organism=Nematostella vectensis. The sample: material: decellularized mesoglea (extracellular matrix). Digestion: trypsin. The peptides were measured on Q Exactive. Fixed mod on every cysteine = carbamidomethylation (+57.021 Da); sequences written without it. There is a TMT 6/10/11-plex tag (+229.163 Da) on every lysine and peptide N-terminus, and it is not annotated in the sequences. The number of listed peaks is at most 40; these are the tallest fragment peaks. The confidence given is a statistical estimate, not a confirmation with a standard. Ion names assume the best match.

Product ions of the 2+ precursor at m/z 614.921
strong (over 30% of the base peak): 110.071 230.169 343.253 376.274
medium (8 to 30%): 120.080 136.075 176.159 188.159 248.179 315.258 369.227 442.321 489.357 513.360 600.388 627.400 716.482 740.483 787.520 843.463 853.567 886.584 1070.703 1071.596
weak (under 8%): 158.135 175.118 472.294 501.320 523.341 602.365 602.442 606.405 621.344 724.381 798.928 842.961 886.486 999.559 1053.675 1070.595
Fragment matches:
230.169 → whole tag
315.258 → a1
343.253 → b1
376.274 → y1
442.321 → b2
489.357 → y2
513.360 → b3
602.442 → y3
606.405 → parent-NH3++
627.400 → b4
716.482 → y4
740.483 → b5
787.520 → y5
853.567 → b6
886.584 → y6
Possible peptides:
1. LVANLLK	high
PTMs: only the fixed ones | Theoretical neutral mass: 1227.8320 Da | Backbone bonds with an ion: 6 of 6 | From protein: DNA ligase (NEMVEDRAFT_v1g230001, A7SE93) | Species: Nematostella vectensis